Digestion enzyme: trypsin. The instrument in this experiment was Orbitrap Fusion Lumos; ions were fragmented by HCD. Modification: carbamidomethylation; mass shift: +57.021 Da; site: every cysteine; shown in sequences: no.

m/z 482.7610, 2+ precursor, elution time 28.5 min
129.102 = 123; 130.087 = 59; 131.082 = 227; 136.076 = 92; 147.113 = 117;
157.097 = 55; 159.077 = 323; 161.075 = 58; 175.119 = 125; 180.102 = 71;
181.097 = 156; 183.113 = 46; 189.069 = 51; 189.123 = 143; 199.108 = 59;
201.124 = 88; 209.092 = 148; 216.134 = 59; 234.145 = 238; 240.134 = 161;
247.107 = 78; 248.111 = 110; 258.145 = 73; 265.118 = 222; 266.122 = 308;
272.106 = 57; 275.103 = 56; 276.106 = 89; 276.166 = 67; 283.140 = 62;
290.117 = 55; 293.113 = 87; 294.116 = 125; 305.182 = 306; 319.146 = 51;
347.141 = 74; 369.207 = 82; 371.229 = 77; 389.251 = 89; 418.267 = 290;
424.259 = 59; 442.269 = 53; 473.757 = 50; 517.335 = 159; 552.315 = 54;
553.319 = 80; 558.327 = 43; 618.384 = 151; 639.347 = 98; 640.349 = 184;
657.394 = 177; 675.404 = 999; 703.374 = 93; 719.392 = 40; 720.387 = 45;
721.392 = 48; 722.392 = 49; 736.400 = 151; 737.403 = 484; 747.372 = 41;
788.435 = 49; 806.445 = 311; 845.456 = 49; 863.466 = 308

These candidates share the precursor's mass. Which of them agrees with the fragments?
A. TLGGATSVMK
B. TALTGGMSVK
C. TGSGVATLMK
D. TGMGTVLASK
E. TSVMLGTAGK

(D)
Matched b and y ions stand at 2 for A, 2 for B, 4 for C, 12 for D and 2 for E.

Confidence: 99%
Peaks accounted for:
129.102	y1-18
130.087	y1-17
131.082	a2
147.113	y1
159.077	b2
161.075	int GM-28
183.113	int TV-18
189.069	int GM
201.124	int TV
216.134	y2-18
234.145	y2
240.134	int GTV-18
258.145	int GTV
272.106	b3-18
290.117	b3
305.182	y3
319.146	a4
347.141	b4
371.229	int GTVL
418.267	y4
473.757	precursor-18^2
517.335	y5
618.384	y6
657.394	y7-18
675.404	y7
788.435	y8-18
806.445	y8
845.456	y9-18
863.466	y9